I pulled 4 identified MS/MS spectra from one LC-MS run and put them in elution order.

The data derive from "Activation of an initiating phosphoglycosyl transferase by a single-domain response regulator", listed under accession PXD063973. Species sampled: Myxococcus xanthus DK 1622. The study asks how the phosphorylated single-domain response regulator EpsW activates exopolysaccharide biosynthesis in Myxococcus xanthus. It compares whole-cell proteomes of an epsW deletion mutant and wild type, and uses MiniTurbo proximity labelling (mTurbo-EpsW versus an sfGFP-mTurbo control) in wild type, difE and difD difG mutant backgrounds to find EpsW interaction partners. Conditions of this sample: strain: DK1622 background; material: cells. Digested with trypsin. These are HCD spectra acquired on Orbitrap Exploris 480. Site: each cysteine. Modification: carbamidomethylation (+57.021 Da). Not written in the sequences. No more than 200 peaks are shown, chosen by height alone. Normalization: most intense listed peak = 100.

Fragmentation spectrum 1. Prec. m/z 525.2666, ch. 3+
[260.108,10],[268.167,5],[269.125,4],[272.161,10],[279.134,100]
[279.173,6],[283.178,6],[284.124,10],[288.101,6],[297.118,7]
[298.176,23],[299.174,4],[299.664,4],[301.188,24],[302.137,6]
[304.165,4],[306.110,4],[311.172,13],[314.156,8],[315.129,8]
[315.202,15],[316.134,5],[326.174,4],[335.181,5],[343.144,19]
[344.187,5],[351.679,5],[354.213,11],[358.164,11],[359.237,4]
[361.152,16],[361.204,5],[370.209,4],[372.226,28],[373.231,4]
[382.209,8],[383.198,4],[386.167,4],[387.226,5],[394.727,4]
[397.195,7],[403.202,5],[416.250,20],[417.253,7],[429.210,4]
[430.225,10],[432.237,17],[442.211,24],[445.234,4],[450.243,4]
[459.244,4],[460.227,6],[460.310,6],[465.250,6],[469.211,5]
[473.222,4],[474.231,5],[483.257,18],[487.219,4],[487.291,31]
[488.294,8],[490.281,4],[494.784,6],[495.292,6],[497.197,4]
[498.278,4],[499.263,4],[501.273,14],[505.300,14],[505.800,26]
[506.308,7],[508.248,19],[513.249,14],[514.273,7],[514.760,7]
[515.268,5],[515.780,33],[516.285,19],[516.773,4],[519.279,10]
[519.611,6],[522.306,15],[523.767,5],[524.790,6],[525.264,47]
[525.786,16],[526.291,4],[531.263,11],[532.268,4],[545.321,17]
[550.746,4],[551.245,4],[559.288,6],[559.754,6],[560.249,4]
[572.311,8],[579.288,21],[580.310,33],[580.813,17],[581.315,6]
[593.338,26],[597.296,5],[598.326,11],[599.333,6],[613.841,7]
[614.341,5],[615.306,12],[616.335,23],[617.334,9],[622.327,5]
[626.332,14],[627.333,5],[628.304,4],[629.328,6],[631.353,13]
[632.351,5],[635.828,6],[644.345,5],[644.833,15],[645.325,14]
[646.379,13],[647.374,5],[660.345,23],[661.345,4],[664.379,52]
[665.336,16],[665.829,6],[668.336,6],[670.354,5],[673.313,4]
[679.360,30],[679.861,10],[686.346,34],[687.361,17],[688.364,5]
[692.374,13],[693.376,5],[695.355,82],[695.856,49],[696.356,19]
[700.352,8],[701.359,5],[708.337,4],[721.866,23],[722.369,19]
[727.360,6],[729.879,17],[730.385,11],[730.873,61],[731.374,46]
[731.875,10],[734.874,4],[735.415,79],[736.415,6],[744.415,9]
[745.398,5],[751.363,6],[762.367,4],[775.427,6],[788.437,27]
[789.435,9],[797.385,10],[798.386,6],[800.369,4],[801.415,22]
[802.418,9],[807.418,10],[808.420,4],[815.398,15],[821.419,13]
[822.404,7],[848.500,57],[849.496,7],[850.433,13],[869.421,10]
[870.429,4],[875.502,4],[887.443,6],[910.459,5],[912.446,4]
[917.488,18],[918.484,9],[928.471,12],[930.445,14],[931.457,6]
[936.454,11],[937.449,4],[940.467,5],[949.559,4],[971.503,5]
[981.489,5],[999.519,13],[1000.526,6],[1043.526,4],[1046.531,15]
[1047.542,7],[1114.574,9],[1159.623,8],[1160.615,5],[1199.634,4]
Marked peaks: [(315.20, "y(3)+"), (416.25, "y(4)+"), (487.29, "y(5)+"), (616.34, "y(6)+"), (687.36, "y(7)+"), (344.19, "y(7)++"), (801.42, "y(9)+"), (930.45, "y(10)+"), (1043.53, "y(11)+"), (1114.57, "y(12)+"), (260.11, "b(3)+"), (361.15, "b(4)+"), (460.23, "b(5)+"), (531.26, "b(6)+"), (644.35, "b(7)+"), (887.44, "b(10)+"), (729.88, "b(16)++"), (298.18, "y(3)-NH3+"), (598.33, "y(6)-H2O+"), (299.66, "y(6)-H2O++"), (670.35, "y(7)-NH3+"), (335.18, "y(7)-H2O++"), (727.36, "y(8)-NH3+"), (912.45, "y(10)-H2O+"), (343.14, "b(4)-H2O+"), (442.21, "b(5)-H2O+"), (513.25, "b(6)-H2O+"), (626.33, "b(7)-H2O+"), (869.42, "b(10)-H2O+"), (940.47, "b(11)-H2O+"), (417.25, "y(4)+ iso1"), (488.29, "y(5)+ iso1"), (532.27, "b(6)+ iso1"), (599.33, "y(6)-H2O+ iso1"), (617.33, "y(6)+ iso1"), (627.33, "b(7)-H2O+ iso1"), (688.36, "y(7)+ iso1"), (730.39, "b(16)++ iso1"), (802.42, "y(9)+ iso1"), (870.43, "b(10)-H2O+ iso1"), (931.46, "y(10)+ iso1")]
Possible identities: {"GAMTVALEGGAEATKAP": "very high"}
Bond coverage: 12 of 16
Likely also present: TTLAAAYALR (2+), giving b(4)+ 387.23, y(4)+ 522.31, y(6)+ 664.38, y(7)+ 735.42, y(8)+ 848.50

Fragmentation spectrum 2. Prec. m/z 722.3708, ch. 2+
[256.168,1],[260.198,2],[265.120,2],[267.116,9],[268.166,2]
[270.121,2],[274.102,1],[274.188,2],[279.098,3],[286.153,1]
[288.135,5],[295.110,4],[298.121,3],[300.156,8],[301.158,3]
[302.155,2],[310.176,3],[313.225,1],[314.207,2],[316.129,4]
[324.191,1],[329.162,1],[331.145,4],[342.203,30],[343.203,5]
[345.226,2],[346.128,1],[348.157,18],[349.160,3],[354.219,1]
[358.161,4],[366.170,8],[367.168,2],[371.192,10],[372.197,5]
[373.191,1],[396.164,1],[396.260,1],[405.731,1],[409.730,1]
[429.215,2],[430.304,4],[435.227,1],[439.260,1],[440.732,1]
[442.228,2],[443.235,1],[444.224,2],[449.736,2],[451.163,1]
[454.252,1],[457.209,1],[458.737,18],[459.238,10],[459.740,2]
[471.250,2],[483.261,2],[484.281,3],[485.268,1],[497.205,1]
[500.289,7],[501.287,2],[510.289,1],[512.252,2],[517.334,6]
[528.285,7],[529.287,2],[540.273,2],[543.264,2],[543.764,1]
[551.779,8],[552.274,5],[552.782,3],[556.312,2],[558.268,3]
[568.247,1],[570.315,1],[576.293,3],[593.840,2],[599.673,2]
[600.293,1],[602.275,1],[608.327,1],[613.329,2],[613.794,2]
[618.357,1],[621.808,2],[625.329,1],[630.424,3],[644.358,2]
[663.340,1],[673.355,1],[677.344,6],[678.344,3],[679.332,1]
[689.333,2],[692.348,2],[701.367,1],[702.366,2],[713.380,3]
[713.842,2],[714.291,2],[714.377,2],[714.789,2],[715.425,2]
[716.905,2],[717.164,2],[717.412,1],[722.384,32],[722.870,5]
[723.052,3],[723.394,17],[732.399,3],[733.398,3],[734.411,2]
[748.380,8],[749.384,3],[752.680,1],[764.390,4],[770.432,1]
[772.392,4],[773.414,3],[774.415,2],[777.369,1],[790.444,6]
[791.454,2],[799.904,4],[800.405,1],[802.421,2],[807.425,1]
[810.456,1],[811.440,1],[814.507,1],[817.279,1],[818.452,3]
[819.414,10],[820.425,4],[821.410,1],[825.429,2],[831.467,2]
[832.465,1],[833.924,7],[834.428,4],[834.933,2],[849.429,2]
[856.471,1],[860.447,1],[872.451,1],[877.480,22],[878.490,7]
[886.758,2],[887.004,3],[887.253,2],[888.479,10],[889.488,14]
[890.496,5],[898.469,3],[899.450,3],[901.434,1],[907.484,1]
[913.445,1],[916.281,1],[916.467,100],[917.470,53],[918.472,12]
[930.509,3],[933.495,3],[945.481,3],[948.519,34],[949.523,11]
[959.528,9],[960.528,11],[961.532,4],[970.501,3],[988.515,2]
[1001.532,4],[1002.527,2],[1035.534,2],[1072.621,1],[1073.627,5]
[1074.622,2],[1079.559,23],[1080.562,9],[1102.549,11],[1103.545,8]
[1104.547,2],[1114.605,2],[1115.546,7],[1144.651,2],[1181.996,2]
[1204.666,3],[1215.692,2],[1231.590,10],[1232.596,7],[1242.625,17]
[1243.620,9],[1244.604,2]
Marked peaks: [(345.23, "y(3)+"), (576.29, "y(5)+"), (677.34, "y(6)+"), (748.38, "y(7)+"), (819.41, "y(8)+"), (916.47, "y(9)+"), (458.74, "y(9)++"), (1102.55, "y(10)+"), (551.78, "y(10)++"), (1231.59, "y(11)+"), (342.20, "b(3)+"), (528.29, "b(4)+"), (625.33, "b(5)+"), (899.45, "y(9)-NH3+"), (449.74, "y(9)-H2O++"), (543.26, "y(10)-NH3++"), (324.19, "b(3)-H2O+"), (314.21, "a(3)+"), (500.29, "a(4)+"), (429.22, "int(LEW)"), (343.20, "b(3)+ iso1"), (459.24, "y(9)++ iso1"), (459.74, "y(9)++ iso2"), (529.29, "b(4)+ iso1"), (543.76, "y(10)-NH3++ iso1"), (678.34, "y(6)+ iso1"), (749.38, "y(7)+ iso1"), (917.47, "y(9)+ iso1"), (918.47, "y(9)+ iso2"), (1103.55, "y(10)+ iso1"), (1104.55, "y(10)+ iso2"), (1232.60, "y(11)+ iso1")]
Possible identities: {"VLEWPAATCALGR": "very high"}
Bond coverage: 8 of 12
Likely also present: TTYMASCISGLIK (2+), giving y(2)+ 260.20, b(3)+ 366.17, y(4)+ 430.30, b(4)+ 497.21, y(5)+ 517.33, b(5)+ 568.25, y(6)+ 630.42, y(8)+ 877.48, y(9)+ 948.52, y(10)+ 1079.56, y(11)+ 1242.63

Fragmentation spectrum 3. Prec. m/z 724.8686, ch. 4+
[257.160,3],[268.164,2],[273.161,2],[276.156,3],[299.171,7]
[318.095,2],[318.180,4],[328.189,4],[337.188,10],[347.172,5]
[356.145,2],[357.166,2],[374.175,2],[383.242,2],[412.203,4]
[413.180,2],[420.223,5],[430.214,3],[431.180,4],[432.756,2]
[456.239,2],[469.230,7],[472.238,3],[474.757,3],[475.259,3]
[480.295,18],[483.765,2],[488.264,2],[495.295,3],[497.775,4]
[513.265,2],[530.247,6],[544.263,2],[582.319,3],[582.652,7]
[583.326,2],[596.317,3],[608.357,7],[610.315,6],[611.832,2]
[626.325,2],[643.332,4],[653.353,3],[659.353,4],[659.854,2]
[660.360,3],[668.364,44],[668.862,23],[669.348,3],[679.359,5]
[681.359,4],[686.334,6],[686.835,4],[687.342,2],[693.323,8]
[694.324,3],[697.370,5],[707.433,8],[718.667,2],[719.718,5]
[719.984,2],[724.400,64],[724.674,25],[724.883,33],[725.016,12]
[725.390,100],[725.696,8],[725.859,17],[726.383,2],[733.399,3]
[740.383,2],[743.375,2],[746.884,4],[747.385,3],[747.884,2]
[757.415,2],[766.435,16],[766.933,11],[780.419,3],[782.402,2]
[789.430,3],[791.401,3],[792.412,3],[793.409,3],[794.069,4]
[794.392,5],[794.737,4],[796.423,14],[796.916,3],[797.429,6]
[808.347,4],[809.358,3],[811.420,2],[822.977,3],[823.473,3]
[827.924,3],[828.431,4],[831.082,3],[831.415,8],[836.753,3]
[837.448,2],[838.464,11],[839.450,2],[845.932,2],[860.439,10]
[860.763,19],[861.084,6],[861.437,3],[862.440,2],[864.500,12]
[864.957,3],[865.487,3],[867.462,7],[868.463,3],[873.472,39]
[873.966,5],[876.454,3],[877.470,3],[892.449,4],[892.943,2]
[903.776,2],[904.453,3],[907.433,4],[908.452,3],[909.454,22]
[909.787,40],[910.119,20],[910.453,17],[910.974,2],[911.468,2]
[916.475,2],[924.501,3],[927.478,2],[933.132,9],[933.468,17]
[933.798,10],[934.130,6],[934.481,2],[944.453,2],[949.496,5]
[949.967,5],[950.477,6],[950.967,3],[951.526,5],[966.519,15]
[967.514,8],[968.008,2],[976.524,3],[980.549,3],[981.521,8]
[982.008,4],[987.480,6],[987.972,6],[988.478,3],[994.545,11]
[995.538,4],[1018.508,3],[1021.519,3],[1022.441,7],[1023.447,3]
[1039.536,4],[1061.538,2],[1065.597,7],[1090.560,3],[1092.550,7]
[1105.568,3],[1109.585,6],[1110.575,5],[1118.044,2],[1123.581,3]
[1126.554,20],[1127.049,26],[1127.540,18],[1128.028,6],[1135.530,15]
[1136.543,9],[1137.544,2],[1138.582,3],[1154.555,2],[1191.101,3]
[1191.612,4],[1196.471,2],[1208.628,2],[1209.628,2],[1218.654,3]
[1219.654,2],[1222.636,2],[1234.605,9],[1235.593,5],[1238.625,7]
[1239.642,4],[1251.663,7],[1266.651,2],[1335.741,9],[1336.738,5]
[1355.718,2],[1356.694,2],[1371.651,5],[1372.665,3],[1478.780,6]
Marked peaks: [(420.22, "y(3)+"), (693.32, "y(6)+"), (347.17, "y(6)++"), (808.35, "y(7)+"), (907.43, "y(8)+"), (1022.44, "y(9)+"), (1135.53, "y(10)+"), (1234.61, "y(11)+"), (1371.65, "y(12)+"), (686.33, "y(12)++"), (792.41, "y(14)++"), (827.92, "y(15)++"), (892.45, "y(16)++"), (949.97, "y(17)++"), (1126.55, "y(21)++"), (794.07, "y(22)+++"), (836.75, "y(23)+++"), (860.44, "y(24)+++"), (909.45, "y(25)+++"), (933.13, "y(26)+++"), (318.18, "b(3)+"), (1118.04, "y(21)-NH3++"), (838.46, "b(8)-H2O+"), (839.45, "b(8)-NH3+"), (980.55, "b(10)-H2O+"), (981.52, "b(10)-NH3+"), (328.19, "int(VID)"), (686.84, "y(12)++ iso1"), (687.34, "y(12)++ iso2"), (694.32, "y(6)+ iso1"), (809.36, "y(7)+ iso1"), (828.43, "y(15)++ iso1"), (892.94, "y(16)++ iso1"), (909.79, "y(25)+++ iso1"), (910.12, "y(25)+++ iso2"), (910.45, "y(25)+++ iso3"), (933.47, "y(26)+++ iso1"), (933.80, "y(26)+++ iso2"), (934.13, "y(26)+++ iso3"), (950.48, "y(17)++ iso1"), (1023.45, "y(9)+ iso1"), (1127.05, "y(21)++ iso1"), (1136.54, "y(10)+ iso1"), (1137.54, "y(10)+ iso2"), (1372.67, "y(12)+ iso1")]
Possible identities: {"VAFAQKPNAADEAVLHVIDVDSGEWSK": "very high"}
Bond coverage: 18 of 26
Likely also present: QLGMPAVNLDAVQMVQPHVK (3+), giving b(3)+ 299.17, y(3)+ 383.24, b(4)+ 430.21, y(4)+ 480.30, y(5)+ 608.36, b(7)+ 697.37, b(8)+ 811.42, b(9)+ 924.50, y(8)+ 966.52, y(9)+ 1065.60, b(12)+ 1209.63, y(11)+ 1251.66, y(13)+ 1478.78

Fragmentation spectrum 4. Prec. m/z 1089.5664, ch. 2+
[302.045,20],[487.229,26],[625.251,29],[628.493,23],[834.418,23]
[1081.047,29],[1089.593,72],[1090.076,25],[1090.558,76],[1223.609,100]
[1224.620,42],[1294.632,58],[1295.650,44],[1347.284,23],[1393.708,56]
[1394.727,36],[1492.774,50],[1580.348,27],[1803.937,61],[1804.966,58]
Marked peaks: [(1223.61, "y(11)+"), (1294.63, "y(12)+"), (1393.71, "y(13)+"), (1492.77, "y(14)+"), (1803.94, "y(17)+"), (1081.05, "parent-NH3++"), (1224.62, "y(11)+ iso1")]
Possible identities: {"QVFPDVVVAPYLMLGATDSR": "high"}
Bond coverage: 5 of 19